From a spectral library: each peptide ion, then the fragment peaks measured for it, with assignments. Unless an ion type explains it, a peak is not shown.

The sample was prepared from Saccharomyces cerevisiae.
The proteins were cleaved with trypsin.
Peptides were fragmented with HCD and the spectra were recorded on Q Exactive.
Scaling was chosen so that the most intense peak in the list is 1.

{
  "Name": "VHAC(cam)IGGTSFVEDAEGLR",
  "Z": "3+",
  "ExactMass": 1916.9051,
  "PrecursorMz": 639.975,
  "m_z": [789.373, 660.332, 888.443, 545.306, 865.397, 345.225, 1012.471, 1030.479, 175.120, 433.205, 1035.511, 883.410, 771.370, 581.287, 474.269, 695.331, 778.370, 553.292, 201.124, 237.135, 796.378, 229.119, 201.087, 173.093, 1122.549, 189.087, 638.306, 288.204, 468.203],
  "rel": [1.00, 0.50, 0.46, 0.32, 0.32, 0.27, 0.22, 0.18, 0.15, 0.14, 0.14, 0.13, 0.12, 0.11, 0.11, 0.10, 0.10, 0.10, 0.09, 0.09, 0.08, 0.07, 0.07, 0.06, 0.06, 0.05, 0.05, 0.05, 0.05],
  "annotation": ["y7", "y6", "y8", "y5", "b9-H2O", "y3", "b10-H2O", "b10", "y1", "b9-H2O²⁺", "y9", "b9", "y7-H2O", "b5", "y4", "b7", "b8-H2O", "a5", "VE-CO internal", "b2", "b8", "VE internal", "AE internal", "AE-CO internal", "y10", "TS internal", "b6", "y2", "b4"]
}
Confidence: 0.99

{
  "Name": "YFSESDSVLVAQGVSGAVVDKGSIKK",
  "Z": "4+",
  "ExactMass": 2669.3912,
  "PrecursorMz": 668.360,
  "m_z": [772.445, 672.896, 736.925, 821.980, 728.415, 594.851, 283.144, 878.527, 915.371, 897.359, 1028.456, 1188.697, 1010.445, 644.390, 874.536, 660.444, 200.103, 311.140, 727.924, 798.294, 973.610, 551.338, 201.124, 213.160, 775.470, 185.165, 1101.672, 1344.780, 816.309, 315.167, 372.187, 1127.526, 217.081, 216.098, 419.140, 257.125, 356.194, 532.347],
  "rel": [1.00, 0.97, 0.53, 0.52, 0.46, 0.39, 0.34, 0.30, 0.29, 0.27, 0.26, 0.26, 0.20, 0.17, 0.16, 0.16, 0.16, 0.15, 0.13, 0.13, 0.11, 0.11, 0.10, 0.10, 0.10, 0.10, 0.09, 0.09, 0.08, 0.08, 0.07, 0.06, 0.06, 0.05, 0.05, 0.05, 0.05, 0.05],
  "annotation": ["y16²⁺", "y14²⁺", "y15²⁺", "y17²⁺", "y15-NH3²⁺", "y12²⁺", "a2", "y18²⁺", "b8", "b8-H2O", "b9", "y12", "b9-H2O", "y13²⁺", "y8", "y6", "AQ internal", "b2", "y15-H2O²⁺", "b7-H2O", "y9", "y11²⁺", "SI internal", "VL internal", "y7", "VL-CO internal", "y11", "y14", "b7", "VSGA internal", "QGVS internal", "b10", "SE internal", "SGA internal", "SESD internal", "AQG internal", "VAQG internal", "y5"]
}
Confidence: 0.90

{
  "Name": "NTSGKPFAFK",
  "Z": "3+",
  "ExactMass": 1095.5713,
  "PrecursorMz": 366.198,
  "m_z": [129.103, 609.340, 87.056, 84.082, 147.113, 120.081, 441.249, 130.087, 188.103, 397.732, 294.182, 305.174, 216.098, 512.286],
  "rel": [1.00, 0.49, 0.42, 0.40, 0.30, 0.28, 0.25, 0.18, 0.17, 0.17, 0.14, 0.13, 0.13, 0.09],
  "annotation": ["y1-H2O", "y5", "a1", "immonium K-NH3", "y1", "immonium F", "y8²⁺", "y1-NH3", "a2", "y7²⁺", "y2", "y5²⁺", "b2", "y4"]
}
Confidence: 0.99

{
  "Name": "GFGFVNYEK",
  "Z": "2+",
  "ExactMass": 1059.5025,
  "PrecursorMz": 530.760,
  "m_z": [177.102, 120.081, 856.421, 205.097, 652.330, 553.263, 262.119, 147.113, 84.082, 439.220, 129.102, 799.397, 136.076, 84.045, 276.156, 130.086, 381.191, 521.752, 258.146, 102.055, 214.119, 536.236, 278.114, 304.166, 234.124, 418.210, 839.395, 407.157, 87.056, 361.185, 409.189],
  "rel": [1.00, 0.53, 0.46, 0.24, 0.19, 0.13, 0.11, 0.10, 0.08, 0.08, 0.08, 0.08, 0.06, 0.05, 0.05, 0.05, 0.04, 0.04, 0.04, 0.04, 0.03, 0.03, 0.03, 0.02, 0.02, 0.02, 0.02, 0.02, 0.02, 0.01, 0.01],
  "annotation": ["a2", "immonium F", "y7", "b2", "y5", "y4", "b3", "y1", "immonium K-NH3", "y3", "y1-H2O", "y6", "immonium Y", "immonium E-H2O", "y2", "y1-NH3", "a4", "p-H2O²⁺", "y2-H2O", "immonium E", "VN internal", "y4-NH3", "NY internal", "GFV internal", "a3", "GFVN internal", "y7-NH3", "NYE internal", "immonium N", "FVN internal", "b4"]
}
Confidence: 0.99

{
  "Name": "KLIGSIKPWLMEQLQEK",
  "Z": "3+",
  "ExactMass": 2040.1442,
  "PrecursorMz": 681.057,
  "m_z": [199.181, 1301.656, 900.491, 843.948, 1429.749, 905.440, 957.031, 242.187, 258.145, 1018.526, 675.380, 774.397, 651.331, 284.140, 355.270, 612.412, 715.381, 227.175, 371.230, 645.364, 276.156, 499.325, 1204.594, 147.113, 740.503, 337.260, 517.299, 225.160, 224.175, 256.144, 397.224, 404.213, 568.863, 525.319],
  "rel": [1.00, 0.97, 0.95, 0.55, 0.53, 0.51, 0.50, 0.40, 0.31, 0.29, 0.26, 0.25, 0.24, 0.24, 0.23, 0.22, 0.21, 0.21, 0.21, 0.17, 0.17, 0.16, 0.15, 0.15, 0.15, 0.13, 0.12, 0.12, 0.12, 0.11, 0.11, 0.09, 0.09, 0.08],
  "annotation": ["LI-CO internal", "y10", "y15²⁺", "y14²⁺", "y11", "y7", "y16²⁺", "b2", "y2-H2O", "y8", "p-NH3³⁺", "y6", "y10²⁺", "PW internal", "b3", "b6", "y11²⁺", "LI internal", "LIGS internal", "y5", "y2", "b5", "y9", "y1", "b7", "b3-H2O", "y4", "b2-NH3", "b2-H2O", "PW-CO internal", "PWL internal", "y3", "b10²⁺", "IKPW internal"]
}
Confidence: 0.99